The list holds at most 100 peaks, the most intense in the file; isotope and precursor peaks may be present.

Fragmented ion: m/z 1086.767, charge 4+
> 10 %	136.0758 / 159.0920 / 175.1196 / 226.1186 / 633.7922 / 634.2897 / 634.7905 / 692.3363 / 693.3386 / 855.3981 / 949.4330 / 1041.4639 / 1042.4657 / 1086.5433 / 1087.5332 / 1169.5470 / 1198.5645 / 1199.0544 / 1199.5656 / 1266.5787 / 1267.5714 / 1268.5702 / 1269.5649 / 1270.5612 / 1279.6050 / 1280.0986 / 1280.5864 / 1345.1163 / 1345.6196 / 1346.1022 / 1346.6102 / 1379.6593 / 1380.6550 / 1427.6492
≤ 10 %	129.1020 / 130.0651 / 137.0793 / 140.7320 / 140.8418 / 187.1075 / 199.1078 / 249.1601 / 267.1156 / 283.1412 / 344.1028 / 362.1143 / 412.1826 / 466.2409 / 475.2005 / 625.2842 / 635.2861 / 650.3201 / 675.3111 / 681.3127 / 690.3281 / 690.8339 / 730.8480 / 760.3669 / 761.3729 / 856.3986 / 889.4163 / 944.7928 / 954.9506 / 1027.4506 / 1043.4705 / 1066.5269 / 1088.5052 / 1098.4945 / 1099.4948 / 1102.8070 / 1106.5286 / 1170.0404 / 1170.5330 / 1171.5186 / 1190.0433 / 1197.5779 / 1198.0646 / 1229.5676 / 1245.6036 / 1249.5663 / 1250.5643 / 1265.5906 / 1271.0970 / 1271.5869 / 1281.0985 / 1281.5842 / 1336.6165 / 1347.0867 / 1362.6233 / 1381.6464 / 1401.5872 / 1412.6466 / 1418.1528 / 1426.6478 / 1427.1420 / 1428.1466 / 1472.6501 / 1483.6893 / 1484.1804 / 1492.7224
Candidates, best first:
- C[+57.0215]NSIK[+58.0055]VEGGTWAVYERPNFAGYMYILPQGEYPEYQR | likely
Fragment assignments: immonium Y = 136.0758, immonium Y isotope = 137.0793, immonium W = 159.0920, y1 = 175.1196, internal PQ = 226.1186, internal PQG = 283.1412, b3-H2O = 344.1028, b3 = 362.1143, internal PQGE = 412.1826, y3 = 466.2409, b4 = 475.2005, y10-NH3^2 = 625.2842, y10^2 = 633.7922, y10^2 isotope = 634.2897, y10^2 2nd isotope = 634.7905, y10^2 3rd isotope = 635.2861, y5-NH3 = 675.3111, b12^2 = 681.3127, y11^2 = 690.3281, y5 = 692.3363, y5 isotope = 693.3386, b13^2 = 730.8480, b6 = 760.3669, b6 isotope = 761.3729, y6 = 855.3981, y6 isotope = 856.3986, b7 = 889.4163, b16^2 = 954.9506, y8 = 1041.4639, y8 isotope = 1042.4657, y8 2nd isotope = 1043.4705, b20^2 = 1169.5470, b20^2 isotope = 1170.0404, b20^2 2nd isotope = 1170.5330, b21^2 = 1198.0646, b21^2 isotope = 1198.5645, y10 = 1266.5787, y10 isotope = 1267.5714, y10 2nd isotope = 1268.5702, y10 3rd isotope = 1269.5649, b22^2 = 1279.6050, b22^2 isotope = 1280.0986, b23-NH3^2 = 1336.6165, b23^2 = 1345.1163, b23^2 isotope = 1345.6196, y11-NH3 = 1362.6233, y11 = 1379.6593, y11 isotope = 1380.6550, y11 2nd isotope = 1381.6464, b24^2 = 1426.6478, b24^2 isotope = 1427.1420, b24^2 2nd isotope = 1427.6492, b24^2 3rd isotope = 1428.1466, y24-NH3^2 = 1483.6893, y24-NH3^2 isotope = 1484.1804

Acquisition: The sample is from Homo sapiens. Proteins were proteolysed with trypsin. Instrument used: Q Exactive. Fragmentation used: HCD.